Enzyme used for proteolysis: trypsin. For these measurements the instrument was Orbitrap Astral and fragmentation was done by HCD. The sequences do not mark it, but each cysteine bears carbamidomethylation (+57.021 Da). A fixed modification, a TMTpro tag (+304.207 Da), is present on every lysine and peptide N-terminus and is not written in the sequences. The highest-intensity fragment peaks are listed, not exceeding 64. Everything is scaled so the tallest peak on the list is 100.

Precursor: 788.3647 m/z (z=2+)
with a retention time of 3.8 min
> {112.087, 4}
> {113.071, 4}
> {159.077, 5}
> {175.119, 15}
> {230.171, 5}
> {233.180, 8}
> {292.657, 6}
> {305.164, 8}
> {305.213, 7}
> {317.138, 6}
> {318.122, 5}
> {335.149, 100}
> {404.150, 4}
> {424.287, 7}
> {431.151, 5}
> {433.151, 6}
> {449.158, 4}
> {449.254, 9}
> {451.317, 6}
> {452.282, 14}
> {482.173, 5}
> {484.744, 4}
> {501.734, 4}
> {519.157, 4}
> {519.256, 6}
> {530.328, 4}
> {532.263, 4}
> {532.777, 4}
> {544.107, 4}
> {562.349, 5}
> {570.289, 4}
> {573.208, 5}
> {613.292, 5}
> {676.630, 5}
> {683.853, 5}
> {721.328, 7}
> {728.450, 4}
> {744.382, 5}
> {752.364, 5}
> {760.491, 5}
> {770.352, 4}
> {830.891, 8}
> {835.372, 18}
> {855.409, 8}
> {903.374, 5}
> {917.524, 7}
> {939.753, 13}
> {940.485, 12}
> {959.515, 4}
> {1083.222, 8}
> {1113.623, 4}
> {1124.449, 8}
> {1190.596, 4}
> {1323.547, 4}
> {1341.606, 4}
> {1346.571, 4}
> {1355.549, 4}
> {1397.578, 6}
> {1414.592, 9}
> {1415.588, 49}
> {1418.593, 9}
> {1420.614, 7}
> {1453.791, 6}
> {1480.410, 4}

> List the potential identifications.
FCENLSADCR - confident

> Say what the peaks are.
* 175.119 = y1
* 335.149 = y2
* 721.328 = y6
* 835.372 = y7
* 1124.449 = y9
* 452.282 = b1
* 317.138 = y2-H2O
* 318.122 = y2-NH3
* 433.151 = y3-NH3
* 424.287 = a1
* 112.087 = immonium R-NH3
* 305.213 = whole tag

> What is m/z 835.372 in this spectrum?
The identity of the m/z 835.372 peak is y7: the last 7 residues (NLSADCR), charge 1+.

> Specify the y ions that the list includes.
y1, y2, y6, y7 and y9.